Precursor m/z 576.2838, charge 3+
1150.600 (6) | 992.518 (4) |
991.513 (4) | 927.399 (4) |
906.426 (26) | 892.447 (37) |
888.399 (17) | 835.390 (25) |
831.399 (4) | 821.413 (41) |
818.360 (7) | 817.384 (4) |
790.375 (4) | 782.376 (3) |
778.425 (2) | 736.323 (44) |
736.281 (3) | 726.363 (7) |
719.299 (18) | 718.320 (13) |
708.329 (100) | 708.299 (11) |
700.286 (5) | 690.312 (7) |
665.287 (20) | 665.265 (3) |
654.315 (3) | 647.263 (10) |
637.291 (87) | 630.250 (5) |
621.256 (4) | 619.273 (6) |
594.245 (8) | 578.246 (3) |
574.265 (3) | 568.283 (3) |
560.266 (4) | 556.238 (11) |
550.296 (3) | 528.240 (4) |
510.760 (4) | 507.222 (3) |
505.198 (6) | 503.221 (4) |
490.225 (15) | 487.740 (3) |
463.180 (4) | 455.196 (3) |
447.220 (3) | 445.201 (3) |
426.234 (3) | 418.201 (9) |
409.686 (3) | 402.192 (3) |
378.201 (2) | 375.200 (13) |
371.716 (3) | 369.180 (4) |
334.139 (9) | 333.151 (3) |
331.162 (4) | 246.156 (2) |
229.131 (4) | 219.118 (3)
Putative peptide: YGNTSAAAVAIAFDEAR
P(correct): 99%
PTMs: none
Elemental formula: C75H115N21O26
Mass error: -1.5 ppm
Bonds covered: 10 of 16
Source protein: Beta-ketoacyl-[acyl-carrier-protein] synthase III (fabH, B2UPJ0)
Position in protein: 294-310
Measured neutral mass: 1725.830 Da
Residues the ladder does not order: Y1-A6, A16-R17
Marked peaks: 229.131 y2-NH3, 246.156 y2, 331.162 internal TSAA, 334.139 internal AFD, 375.200 y3, 447.220 internal IAFD, 463.180 internal AFDE, 490.225 y4, 505.198 b5-H2O, 594.245 b6, 619.273 y5-H2O, 637.291 y5, 665.287 b7, 690.312 y6-H2O, 708.329 y6, 718.320 b8-H2O, 719.299 b8-NH3, 736.323 b8, 817.384 b9-H2O, 818.360 b9-NH3, 821.413 y7, 835.390 b9, 892.447 y8, 906.426 b10, 991.513 y9, 992.518 y9+i

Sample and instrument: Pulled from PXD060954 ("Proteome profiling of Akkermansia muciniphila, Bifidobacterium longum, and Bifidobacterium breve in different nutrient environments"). Sample organism: Akkermansia muciniphila ATCC BAA-835. Conditions of this sample: strain: ATCC BAA-835; treatment: monoculture; medium: BHI base medium; material: cell pellet; time: 24 h. Digestion of the proteins employed trypsin. The experiment used timsTOF Pro as its mass spectrometer.